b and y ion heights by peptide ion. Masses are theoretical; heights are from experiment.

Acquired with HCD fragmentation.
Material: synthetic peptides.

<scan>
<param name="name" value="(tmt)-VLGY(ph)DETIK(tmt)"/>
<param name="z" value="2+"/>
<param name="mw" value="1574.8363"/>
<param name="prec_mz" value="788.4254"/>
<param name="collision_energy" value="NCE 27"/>
<mzs>329.239 376.276 442.323 489.360 499.344 590.407 624.310 719.450 742.374 834.477 857.401 986.443 1077.507 1087.491 1134.528 1200.575 1247.612</mzs>
<intensities>100.0 92.0 51.0 17.0 10.0 24.0 5.0 58.0 8.0 9.0 56.0 17.0 4.0 8.0 34.0 20.0 51.0</intensities>
<assignment>"b1" "y1" "b2" "y2" "b3" "y3" "y8(2+)" "y4" "b4" "y5" "b5" "b6" "y6" "b7" "y7" "b8" "y8"</assignment>
</scan>

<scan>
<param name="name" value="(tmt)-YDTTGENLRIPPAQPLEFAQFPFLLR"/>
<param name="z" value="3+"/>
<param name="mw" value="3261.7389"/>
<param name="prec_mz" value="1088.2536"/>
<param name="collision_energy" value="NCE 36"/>
<mzs>175.119 288.203 393.234 401.287 508.260 548.355 609.308 640.328 645.408 696.870 710.356 739.414 745.396 767.377 792.477 793.922 829.441 893.470 896.420 920.535 936.014 941.997 991.572 998.539 1010.463 1063.060 1070.607 1123.547 1127.149 1136.594 1138.641 1172.113 1184.170 1236.142 1248.692 1267.683 1277.203 1279.648 1309.676 1327.726 1378.250 1380.767 1392.732 1431.737 1435.764 1477.820 1544.821 1605.879 1773.969 1785.933 1871.021 1984.105</mzs>
<intensities>65.0 7.0 32.0 6.0 99.0 2.0 18.0 100.0 26.0 27.0 20.0 4.0 8.0 11.0 17.0 3.0 21.0 85.0 31.0 11.0 44.0 5.0 20.0 13.0 28.0 41.0 10.0 21.0 9.0 18.0 39.0 18.0 18.0 38.0 4.0 19.0 12.0 11.0 17.0 12.0 40.0 6.0 9.0 5.0 15.0 46.0 10.0 5.0 7.0 4.0 24.0 3.0</intensities>
<assignment>"y1" "y2" "b1" "y3" "b2" "y4" "b3" "b9(2+)" "y5" "b10(2+)" "b4" "y12(2+)" "b11(2+)" "b5" "y6" "b12(2+)" "b13(2+)" "b14(2+)" "b6" "y7" "y16(2+)" "b15(2+)" "y8" "b16(2+)" "b7" "b17(2+)" "y18(2+)" "b8" "y19(2+)" "b18(2+)" "y9" "b19(2+)" "y20(2+)" "b20(2+)" "y21(2+)" "y10" "y22(2+)" "b9" "b21(2+)" "y23(2+)" "y24(2+)" "y11" "b10" "b23(2+)" "y25(2+)" "y12" "b25(2+)" "y13" "y15" "b14" "y16" "y17"</assignment>
</scan>

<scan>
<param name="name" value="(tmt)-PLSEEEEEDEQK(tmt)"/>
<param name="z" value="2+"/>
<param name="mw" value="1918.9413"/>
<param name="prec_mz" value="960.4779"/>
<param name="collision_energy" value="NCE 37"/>
<mzs>327.223 376.276 440.307 504.334 527.339 633.377 656.382 748.404 785.424 877.446 914.467 1006.489 1043.509 1135.532 1172.552 1287.579</mzs>
<intensities>10.5 100.0 68.4 63.1 31.6 89.5 36.8 26.3 31.6 15.8 21.1 15.8 15.8 10.5 5.3 15.8</intensities>
<assignment>"b1" "y1" "b2" "y2" "b3" "y3" "b4" "y4" "b5" "y5" "b6" "y6" "b7" "y7" "b8" "b9"</assignment>
</scan>

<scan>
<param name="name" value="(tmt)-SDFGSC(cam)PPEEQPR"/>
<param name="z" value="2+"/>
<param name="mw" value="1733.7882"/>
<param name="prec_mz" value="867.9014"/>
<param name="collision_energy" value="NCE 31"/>
<mzs>175.119 272.172 317.202 400.230 426.714 432.229 529.273 579.298 636.319 658.315 723.351 755.368 852.421 883.382 980.435 1012.452 1099.484 1156.505 1206.530 1303.574 1335.572 1418.600 1463.631 1560.684</mzs>
<intensities>9.0 25.0 20.0 35.0 1.0 100.0 42.0 19.0 16.0 2.0 27.0 12.0 86.0 96.0 7.0 18.0 13.0 31.0 23.0 73.0 29.0 18.0 21.0 5.0</intensities>
<assignment>"y1" "y2" "b1" "y3" "y7(2+)" "b2" "y4" "b3" "b4" "y5" "b5" "y6" "y7" "b6" "b7" "y8" "y9" "y10" "b9" "y11" "b10" "y12" "b11" "b12"</assignment>
</scan>

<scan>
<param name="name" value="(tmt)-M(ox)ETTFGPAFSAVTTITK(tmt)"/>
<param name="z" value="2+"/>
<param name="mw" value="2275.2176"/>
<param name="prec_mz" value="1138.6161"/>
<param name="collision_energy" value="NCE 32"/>
<mzs>376.276 377.206 477.323 506.248 590.407 607.296 691.455 708.344 855.412 891.571 912.433 962.608 1049.640 1080.523 1196.709 1227.592 1267.746 1364.799 1421.820 1568.889 1770.984</mzs>
<intensities>98.0 22.0 100.0 27.0 43.0 29.0 43.0 38.0 49.0 28.0 37.0 30.0 43.0 13.0 17.0 8.0 6.0 32.0 48.0 10.0 6.0</intensities>
<assignment>"y1" "b1" "y2" "b2" "y3" "b3" "y4" "b4" "b5" "y6" "b6" "y7" "y8" "b8" "y9" "b9" "y10" "y11" "y12" "y13" "y15"</assignment>
</scan>

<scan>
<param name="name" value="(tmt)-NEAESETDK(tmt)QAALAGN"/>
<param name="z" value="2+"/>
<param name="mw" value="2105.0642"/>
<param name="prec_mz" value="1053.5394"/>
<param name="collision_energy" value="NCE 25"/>
<mzs>344.213 374.203 473.256 544.293 644.336 673.335 731.875 760.367 795.904 831.423 866.941 889.410 923.483 959.002 987.513 1001.594 1105.485 1116.621 1217.669 1433.743</mzs>
<intensities>6.0 3.0 13.0 8.0 3.0 13.0 6.0 4.0 25.0 30.0 62.0 7.0 100.0 93.0 29.0 38.0 35.0 3.0 5.0 3.0</intensities>
<assignment>"b1" "y4" "b2" "b3" "y7" "b4" "b9(2+)" "b5" "b10(2+)" "b11(2+)" "b12(2+)" "b6" "b13(2+)" "b14(2+)" "b15(2+)" "y8" "b8" "y9" "y10" "y12"</assignment>
</scan>

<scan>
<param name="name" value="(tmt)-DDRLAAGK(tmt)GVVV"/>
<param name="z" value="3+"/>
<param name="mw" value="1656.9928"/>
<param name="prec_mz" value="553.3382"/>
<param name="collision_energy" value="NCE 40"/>
<mzs>118.086 217.155 308.666 345.197 365.208 400.727 436.245 460.224 599.895 616.325 657.409 671.896 721.430 787.524 800.446 858.561 928.505 929.598 1042.682 1342.784</mzs>
<intensities>14.0 31.0 61.0 82.0 18.0 13.0 12.0 46.0 52.0 6.0 100.0 30.0 18.0 21.0 7.0 16.0 10.0 11.0 13.0 4.0</intensities>
<assignment>"y1" "y2" "b3(2+)" "b1" "b4(2+)" "b5(2+)" "b6(2+)" "b2" "y10(2+)" "b3" "y11(2+)" "b9(2+)" "b10(2+)" "y6" "b5" "y7" "b7" "y8" "y9" "b9"</assignment>
</scan>

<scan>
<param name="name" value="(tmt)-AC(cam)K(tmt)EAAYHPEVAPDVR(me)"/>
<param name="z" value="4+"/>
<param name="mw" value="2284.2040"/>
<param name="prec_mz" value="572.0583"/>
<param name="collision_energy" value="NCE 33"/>
<mzs>189.135 288.203 448.745 463.917 474.273 500.283 509.791 539.282 545.310 571.320 572.304 595.983 626.842 666.677 670.388 695.371 799.431 896.484 1252.676</mzs>
<intensities>2.0 53.0 20.0 5.0 1.0 6.0 2.0 17.0 14.0 8.0 100.0 11.0 28.0 18.0 9.0 24.0 3.0 5.0 1.0</intensities>
<assignment>"y1" "y2" "y8(2+)" "b8(3+)" "b4(2+)" "y4" "b5(2+)" "b10(3+)" "b6(2+)" "y5" "b11(3+)" "b12(3+)" "b7(2+)" "b14(3+)" "y6" "b8(2+)" "y7" "y8" "b7"</assignment>
</scan>

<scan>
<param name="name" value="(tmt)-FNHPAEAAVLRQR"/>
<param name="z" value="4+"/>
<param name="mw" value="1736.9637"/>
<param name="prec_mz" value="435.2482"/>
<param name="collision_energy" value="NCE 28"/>
<mzs>175.119 303.178 314.674 363.200 370.884 371.738 377.239 398.719 407.256 416.570 471.778 491.282 498.759 507.296 534.277 555.823 628.340</mzs>
<intensities>3.0 1.0 13.0 1.0 100.0 2.0 4.0 3.0 12.0 1.0 34.0 42.0 3.0 61.0 5.0 89.0 32.0</intensities>
<assignment>"y1" "y2" "b3(2+)" "b4(2+)" "y10(3+)" "y6(2+)" "b1" "b5(2+)" "y7(2+)" "y11(3+)" "y8(2+)" "b2" "b7(2+)" "y9(2+)" "b8(2+)" "y10(2+)" "b3"</assignment>
</scan>

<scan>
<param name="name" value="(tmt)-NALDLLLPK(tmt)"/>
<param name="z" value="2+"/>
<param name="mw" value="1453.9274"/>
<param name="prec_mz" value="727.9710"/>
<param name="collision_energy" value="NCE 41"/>
<mzs>344.213 376.276 415.250 473.328 528.334 586.413 643.361 699.497 756.445 812.581 869.529 927.608 982.613</mzs>
<intensities>23.0 18.0 20.0 100.0 12.0 15.0 76.0 2.0 45.0 3.0 43.0 3.0 21.0</intensities>
<assignment>"b1" "y1" "b2" "y2" "b3" "y3" "b4" "y4" "b5" "y5" "b6" "y6" "b7"</assignment>
</scan>